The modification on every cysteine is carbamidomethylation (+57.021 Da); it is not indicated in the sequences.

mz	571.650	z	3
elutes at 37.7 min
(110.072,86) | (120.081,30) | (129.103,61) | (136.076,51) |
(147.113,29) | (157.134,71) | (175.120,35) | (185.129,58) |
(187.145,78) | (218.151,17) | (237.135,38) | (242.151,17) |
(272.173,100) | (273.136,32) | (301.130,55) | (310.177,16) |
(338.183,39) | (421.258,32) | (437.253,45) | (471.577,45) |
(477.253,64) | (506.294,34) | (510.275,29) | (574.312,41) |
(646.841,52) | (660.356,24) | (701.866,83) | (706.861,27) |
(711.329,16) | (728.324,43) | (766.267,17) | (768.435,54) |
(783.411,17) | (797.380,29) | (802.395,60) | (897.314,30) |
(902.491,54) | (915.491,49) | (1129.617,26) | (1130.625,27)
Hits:
1. AIVHYTILNNHVYR: 0.99
Elemental formula: C79H121N23O20
Theoretical neutral mass: 1711.9158 Da
Share of listed intensity explained: 46%
Bond coverage: 10 of 13
Protein match: Protein O-glucosyltransferase 3 (POGLUT3, Q7Z4H8)
Precursor neutral mass: 1711.928 Da
Marked peaks:
| m/z | ion |
|---|---|
| 110.07 | imm. H |
| 136.08 | imm. Y |
| 157.13 | a2 |
| 175.12 | y1 |
| 185.13 | b2 |
| 338.18 | y2 |
| 421.26 | b4 |
| 437.25 | y3 |
| 477.25 | y11^3+ |
| 510.28 | y12^3+ |
| 574.31 | y4 |
| 646.84 | y10^2+ |
| 706.86 | y11-17^2+ |
| 802.40 | y6 |
| 915.49 | y7 |
| 1129.62 | y9 |
| 1130.63 | y9 M+1 |

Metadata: The sample is from Homo sapiens. Fragmentation mode: HCD.